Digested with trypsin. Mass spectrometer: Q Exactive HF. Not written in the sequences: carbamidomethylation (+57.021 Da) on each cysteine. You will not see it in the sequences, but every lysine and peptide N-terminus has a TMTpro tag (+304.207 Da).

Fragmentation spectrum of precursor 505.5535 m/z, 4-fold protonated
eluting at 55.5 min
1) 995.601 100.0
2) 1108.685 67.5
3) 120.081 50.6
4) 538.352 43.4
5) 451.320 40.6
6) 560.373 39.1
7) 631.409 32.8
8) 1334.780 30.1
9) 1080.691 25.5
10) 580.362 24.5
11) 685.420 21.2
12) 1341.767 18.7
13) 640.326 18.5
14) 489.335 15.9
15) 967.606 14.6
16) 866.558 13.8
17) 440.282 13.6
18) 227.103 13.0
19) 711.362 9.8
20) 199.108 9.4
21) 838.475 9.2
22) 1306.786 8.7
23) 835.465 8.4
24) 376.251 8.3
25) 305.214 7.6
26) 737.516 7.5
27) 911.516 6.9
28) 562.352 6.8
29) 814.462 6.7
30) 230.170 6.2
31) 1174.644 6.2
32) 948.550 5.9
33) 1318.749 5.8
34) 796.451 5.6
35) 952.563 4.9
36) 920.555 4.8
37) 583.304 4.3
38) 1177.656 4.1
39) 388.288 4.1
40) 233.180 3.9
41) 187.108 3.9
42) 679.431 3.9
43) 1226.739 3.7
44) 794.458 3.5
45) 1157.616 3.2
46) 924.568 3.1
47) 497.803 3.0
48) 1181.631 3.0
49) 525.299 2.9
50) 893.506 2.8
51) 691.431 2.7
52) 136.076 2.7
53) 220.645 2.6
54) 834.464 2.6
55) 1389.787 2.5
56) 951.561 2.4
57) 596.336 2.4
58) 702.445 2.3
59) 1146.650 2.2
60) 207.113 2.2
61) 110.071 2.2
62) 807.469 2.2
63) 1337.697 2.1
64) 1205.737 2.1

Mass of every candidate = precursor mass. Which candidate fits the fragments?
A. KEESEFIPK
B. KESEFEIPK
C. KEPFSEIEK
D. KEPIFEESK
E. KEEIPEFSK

E.

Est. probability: 0.99
Explained peaks: 120.081 is Imm-F | 199.108 is PE-CO internal | 227.103 is PE internal | 305.214 is whole tag | 451.320 is y1 | 538.352 is y2 | 685.420 is y3 | 737.516 is b1 | 796.451 is y4-H2O | 814.462 is y4 | 866.558 is b2 | 893.506 is y5-H2O | 911.516 is y5 | 967.606 is a3 | 995.601 is b3 | 1080.691 is a4 | 1108.685 is b4 | 1205.737 is b5 | 1306.786 is a6 | 1334.780 is b6